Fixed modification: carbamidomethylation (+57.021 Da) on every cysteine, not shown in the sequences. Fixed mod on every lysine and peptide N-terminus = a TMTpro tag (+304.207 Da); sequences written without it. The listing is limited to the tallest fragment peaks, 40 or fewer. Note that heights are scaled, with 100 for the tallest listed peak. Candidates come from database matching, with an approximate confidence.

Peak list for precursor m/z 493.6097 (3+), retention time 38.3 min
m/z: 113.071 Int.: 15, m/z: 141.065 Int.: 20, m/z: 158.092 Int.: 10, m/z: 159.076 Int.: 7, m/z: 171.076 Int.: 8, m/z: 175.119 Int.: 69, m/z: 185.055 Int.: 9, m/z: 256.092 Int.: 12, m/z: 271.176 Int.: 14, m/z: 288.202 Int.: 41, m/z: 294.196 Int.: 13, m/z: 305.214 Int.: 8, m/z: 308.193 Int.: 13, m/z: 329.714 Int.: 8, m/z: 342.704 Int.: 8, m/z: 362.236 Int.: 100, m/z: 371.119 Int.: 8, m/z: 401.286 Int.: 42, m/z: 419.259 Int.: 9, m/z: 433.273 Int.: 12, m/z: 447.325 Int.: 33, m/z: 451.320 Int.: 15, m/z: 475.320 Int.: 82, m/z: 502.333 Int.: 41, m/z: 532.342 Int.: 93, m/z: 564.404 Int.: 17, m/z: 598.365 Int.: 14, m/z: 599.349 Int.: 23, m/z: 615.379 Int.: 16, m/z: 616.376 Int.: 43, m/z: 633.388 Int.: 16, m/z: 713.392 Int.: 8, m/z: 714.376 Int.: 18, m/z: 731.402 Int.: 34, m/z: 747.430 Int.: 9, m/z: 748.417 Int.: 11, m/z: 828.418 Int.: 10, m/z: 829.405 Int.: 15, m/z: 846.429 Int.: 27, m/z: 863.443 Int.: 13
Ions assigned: 175.119: y1 | 288.202: y2 | 401.286: y3 | 502.333: y4 | 616.376: y5 | 731.402: y6 | 846.429: y7 | 362.236: b1 | 475.320: b2 | 532.342: b3 | 633.388: b4 | 748.417: b5 | 863.443: b6 | 158.092: y1-NH3 | 271.176: y2-NH3 | 598.365: y5-H2O | 599.349: y5-NH3 | 713.392: y6-H2O | 714.376: y6-NH3 | 828.418: y7-H2O | 829.405: y7-NH3 | 615.379: b4-H2O | 447.325: a2 | 141.065: GT-H2O internal | 159.076: GT internal | 305.214: tag ion
ID: GLGTDDNTLIR (99%)
PTMs: only the fixed ones; Formula: C56[13C]7H108N16[15N]2O22; Precursor error: +0.8 ppm; Intensity explained: 84%; Cleavages seen: 10 of 10; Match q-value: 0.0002; Protein: Annexin A4 (ANXA4, P09525); Location: 260-270; Taxon: Homo sapiens; Neutral mass: 1477.807 Da; Order taken from the database: none

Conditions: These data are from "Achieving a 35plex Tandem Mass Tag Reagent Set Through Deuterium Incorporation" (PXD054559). Sample: Homo sapiens. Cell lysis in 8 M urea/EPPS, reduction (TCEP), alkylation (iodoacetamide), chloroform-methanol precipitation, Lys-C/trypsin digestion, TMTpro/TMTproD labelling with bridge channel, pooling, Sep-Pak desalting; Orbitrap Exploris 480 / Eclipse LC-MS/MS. Conditions of this sample: material: cells. Peptides were produced with trypsin as the protease. The peptide ions were fragmented by HCD.